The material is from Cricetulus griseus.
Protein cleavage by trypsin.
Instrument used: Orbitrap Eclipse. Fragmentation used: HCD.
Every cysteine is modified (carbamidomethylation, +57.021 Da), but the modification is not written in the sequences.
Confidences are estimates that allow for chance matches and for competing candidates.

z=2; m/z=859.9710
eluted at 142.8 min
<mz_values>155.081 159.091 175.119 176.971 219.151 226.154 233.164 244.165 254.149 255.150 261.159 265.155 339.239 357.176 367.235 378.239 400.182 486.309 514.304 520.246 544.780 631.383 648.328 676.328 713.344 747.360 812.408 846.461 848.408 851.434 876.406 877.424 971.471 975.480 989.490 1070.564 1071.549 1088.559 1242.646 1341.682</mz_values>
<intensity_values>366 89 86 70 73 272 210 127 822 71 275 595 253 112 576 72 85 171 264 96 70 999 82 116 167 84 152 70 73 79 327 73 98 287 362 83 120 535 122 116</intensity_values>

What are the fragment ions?
155.08: PG internal, 233.16: LF-CO internal, 254.15: VPG internal, 261.16: LF internal, 265.16: y2, 357.18: IDQ internal, 367.24: LVPG internal, 378.24: y3, 400.18: DQGV internal, 514.30: PGVLF internal, 520.25: b4, 631.38: y6, 676.33: b6, 747.36: b7, 848.41: a8, 876.41: b8, 971.47: b9-H2O, 989.49: b9, 1070.56: b10-H2O, 1071.55: b10-NH3, 1088.56: b10, 1242.65: b12, 1341.68: b13

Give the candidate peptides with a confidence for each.
YIDQGVAELVPGVLFV (99%)